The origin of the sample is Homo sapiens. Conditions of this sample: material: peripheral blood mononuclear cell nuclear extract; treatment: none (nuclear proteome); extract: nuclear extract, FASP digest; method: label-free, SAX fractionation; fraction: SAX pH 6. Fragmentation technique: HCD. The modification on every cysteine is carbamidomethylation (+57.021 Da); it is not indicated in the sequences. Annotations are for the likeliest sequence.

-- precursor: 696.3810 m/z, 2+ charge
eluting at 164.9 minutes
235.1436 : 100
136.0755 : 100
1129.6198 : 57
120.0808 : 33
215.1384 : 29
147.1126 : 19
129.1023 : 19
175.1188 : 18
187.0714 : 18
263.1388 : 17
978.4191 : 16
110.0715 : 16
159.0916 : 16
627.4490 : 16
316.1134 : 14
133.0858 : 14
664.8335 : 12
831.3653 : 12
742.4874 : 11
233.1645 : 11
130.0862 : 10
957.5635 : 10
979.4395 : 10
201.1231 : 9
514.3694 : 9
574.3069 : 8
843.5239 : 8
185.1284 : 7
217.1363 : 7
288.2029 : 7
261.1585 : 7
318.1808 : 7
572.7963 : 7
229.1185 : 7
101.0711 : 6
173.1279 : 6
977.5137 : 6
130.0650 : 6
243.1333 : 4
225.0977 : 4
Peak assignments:
* 175.1188 = y1 +R
* 288.2029 = y2 +L
* 514.3694 = y4 +II
* 627.4490 = y5 +L
* 742.4874 = y6 +D
* 843.5239 = y7 +T
* 957.5635 = y8 +N
* 1129.6198 = y10 +GD
* 263.1388 = b2 +YV
* 235.1436 = a2
* 201.1231 = internal-DL-CO
* 229.1185 = internal-DL
* 136.0755 = immonium Y
Peptide: YVGDNTDLIILR
Estimated confidence: 99%
Alternative assignments: none
Calculated mass: 1390.7456 Da | Matched intensity: 53% | Backbone bonds with an ion: 8 of 11 | From protein: Adenylosuccinate lyase (ADSL, P30566) | Location: 114-125 | Protein's organism: Homo sapiens | Measured neutral mass: 1390.747 Da | Residues the ladder does not order: Y1-V2, G3-D4